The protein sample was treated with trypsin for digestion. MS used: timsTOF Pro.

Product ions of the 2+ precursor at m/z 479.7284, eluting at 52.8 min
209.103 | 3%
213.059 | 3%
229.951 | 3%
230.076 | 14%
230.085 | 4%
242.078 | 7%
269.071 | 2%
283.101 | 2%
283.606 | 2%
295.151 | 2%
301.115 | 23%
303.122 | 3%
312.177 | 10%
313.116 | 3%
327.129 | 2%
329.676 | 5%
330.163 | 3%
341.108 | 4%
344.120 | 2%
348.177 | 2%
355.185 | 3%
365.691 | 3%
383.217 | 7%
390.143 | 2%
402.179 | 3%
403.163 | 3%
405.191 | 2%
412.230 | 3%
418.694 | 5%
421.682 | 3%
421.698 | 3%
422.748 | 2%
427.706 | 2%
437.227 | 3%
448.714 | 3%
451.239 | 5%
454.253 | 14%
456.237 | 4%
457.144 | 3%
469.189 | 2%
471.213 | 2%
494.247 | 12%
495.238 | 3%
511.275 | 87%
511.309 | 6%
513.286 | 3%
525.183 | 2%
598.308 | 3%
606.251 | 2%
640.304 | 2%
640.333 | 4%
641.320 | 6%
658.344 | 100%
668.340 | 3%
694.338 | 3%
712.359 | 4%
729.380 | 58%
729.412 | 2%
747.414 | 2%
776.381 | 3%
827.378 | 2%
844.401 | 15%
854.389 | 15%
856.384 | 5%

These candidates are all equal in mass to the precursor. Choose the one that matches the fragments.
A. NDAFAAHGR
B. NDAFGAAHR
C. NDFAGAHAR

Option: B; peptide: NDAFGAAHR. Number of matched b and y ions: 7 for A, 10 for B and 6 for C.

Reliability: 99%
Annotation: int AH at 209.103 | b2 at 230.076 | b3-H2O at 283.101 | y2-NH3 at 295.151 | b3 at 301.115 | y2 at 312.177 | y6 2+ at 329.676 | y3 at 383.217 | y4-NH3 at 437.227 | y4 at 454.253 | precursor-NH3 2+ at 471.213 | y5-NH3 at 494.247 | y5 at 511.275 | y6-NH3 at 641.320 | y6 at 658.344 | y7-NH3 at 712.359 | y7 at 729.380 | y8-NH3 at 827.378 | y8 at 844.401